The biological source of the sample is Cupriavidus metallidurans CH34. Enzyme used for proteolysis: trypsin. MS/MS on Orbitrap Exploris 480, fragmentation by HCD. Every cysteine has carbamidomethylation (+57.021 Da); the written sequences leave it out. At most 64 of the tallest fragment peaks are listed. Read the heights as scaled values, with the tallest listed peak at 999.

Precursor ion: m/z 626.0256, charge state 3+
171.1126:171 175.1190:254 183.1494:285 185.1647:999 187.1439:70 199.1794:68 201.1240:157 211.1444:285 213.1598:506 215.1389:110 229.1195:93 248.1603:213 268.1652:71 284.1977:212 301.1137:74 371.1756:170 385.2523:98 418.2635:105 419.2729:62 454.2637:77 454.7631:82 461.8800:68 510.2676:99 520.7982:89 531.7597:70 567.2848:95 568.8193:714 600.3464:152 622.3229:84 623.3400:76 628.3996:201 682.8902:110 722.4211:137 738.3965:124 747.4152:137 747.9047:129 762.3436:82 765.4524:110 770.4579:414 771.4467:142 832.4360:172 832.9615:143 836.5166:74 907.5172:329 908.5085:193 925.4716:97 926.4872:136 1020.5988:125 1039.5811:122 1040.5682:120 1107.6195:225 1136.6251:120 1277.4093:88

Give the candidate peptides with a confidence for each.
LVAVEGSLSLHGISQPLR, 99%

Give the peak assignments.
171.11 [internal VA] | 175.12 [y_1] | 183.15 [internal PL-28] | 185.16 [a_2] | 201.12 [internal SL] | 211.14 [internal PL] | 213.16 [b_2] | 229.12 [internal VE] | 284.20 [b_3] | 385.25 [y_3] | 454.26 [y_8^2+] | 454.76 [y_8^2+ iso1] | 600.35 [y_5] | 682.89 [y_13^2+] | 738.40 [y_14-18^2+] | 747.42 [y_14^2+] | 770.46 [y_7] | 907.52 [y_8] | 1020.60 [y_9] | 1107.62 [y_10]

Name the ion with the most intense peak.
The ion a_2 accounts for m/z 185.1647: the first 2 residues (LV), charge 1+, minus CO.